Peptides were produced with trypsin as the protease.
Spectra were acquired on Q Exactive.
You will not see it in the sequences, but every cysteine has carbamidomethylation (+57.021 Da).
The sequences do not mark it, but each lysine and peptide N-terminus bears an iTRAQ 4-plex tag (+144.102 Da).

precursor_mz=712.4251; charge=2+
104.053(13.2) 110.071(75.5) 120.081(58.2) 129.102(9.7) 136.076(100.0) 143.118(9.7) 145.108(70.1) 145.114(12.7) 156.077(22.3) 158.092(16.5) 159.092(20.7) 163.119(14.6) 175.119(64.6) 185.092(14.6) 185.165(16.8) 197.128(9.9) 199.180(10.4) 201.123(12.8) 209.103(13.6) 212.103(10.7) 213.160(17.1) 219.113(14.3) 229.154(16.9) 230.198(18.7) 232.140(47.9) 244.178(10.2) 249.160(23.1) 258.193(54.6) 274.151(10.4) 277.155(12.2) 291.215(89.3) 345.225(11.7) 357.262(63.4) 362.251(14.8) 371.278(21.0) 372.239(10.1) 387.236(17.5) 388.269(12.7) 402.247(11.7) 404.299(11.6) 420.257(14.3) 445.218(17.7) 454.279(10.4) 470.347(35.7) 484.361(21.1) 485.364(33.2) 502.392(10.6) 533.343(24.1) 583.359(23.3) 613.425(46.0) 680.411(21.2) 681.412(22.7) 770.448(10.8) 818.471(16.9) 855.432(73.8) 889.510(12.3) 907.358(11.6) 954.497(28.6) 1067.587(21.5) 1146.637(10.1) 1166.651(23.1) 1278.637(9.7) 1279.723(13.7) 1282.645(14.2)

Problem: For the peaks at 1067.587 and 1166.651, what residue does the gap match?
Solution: Observed difference: 99.064. Matching residue: valine (V). Residue mass: 99.068.

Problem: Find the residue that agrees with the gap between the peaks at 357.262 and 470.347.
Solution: gap=113.085; residue=leucine or isoleucine (L/I); residue mass=113.084

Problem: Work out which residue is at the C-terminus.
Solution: Arginine, i.e. R.

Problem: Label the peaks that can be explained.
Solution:
855.432,y8
145.108,intact tag
175.119,y1
357.262,b2
258.193,b1
232.140,y2
470.347,b3
954.497,y9
1166.651,y11
1067.587,y10
230.198,a1
158.092,y1-NH3

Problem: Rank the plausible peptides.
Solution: IVIVPSLNPDGR (secure)

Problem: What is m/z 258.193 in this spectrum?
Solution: m/z 258.193 is due to b1, that is, the first residue (I), charge 1+.

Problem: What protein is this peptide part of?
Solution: Carboxypeptidase D (Cpd, O89001), residues 1027 to 1038.